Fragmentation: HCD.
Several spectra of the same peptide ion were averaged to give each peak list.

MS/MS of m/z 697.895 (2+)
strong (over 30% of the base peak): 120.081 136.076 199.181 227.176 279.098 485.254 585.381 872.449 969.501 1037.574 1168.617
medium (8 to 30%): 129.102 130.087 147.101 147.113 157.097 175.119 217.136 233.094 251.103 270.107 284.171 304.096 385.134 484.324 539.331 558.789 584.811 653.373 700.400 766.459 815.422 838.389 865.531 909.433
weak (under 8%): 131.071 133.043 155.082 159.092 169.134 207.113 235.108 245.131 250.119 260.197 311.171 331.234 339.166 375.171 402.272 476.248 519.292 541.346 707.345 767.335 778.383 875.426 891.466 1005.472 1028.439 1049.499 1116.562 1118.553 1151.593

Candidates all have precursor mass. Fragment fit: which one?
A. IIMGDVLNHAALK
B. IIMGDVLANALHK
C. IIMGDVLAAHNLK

Final answer: A, IIMGDVLNHAALK. Matched b and y ion counts: 13 for A, 10 for B and 10 for C.

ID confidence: 0.99
Annotation: a2 at 199.181, b2 at 227.176, y11 at 1168.617, y10 at 1037.574, y7 at 766.459, y1-H2O at 129.102, y6 at 653.373, y1 at 147.113, y11^2 at 584.811, int(MGD) at 304.096, y5 at 539.331, y8 at 865.531, y1-NH3 at 130.087, y4 at 402.272, y10^2 at 519.292, y11-NH3 at 1151.593, y2 at 260.197, y3 at 331.234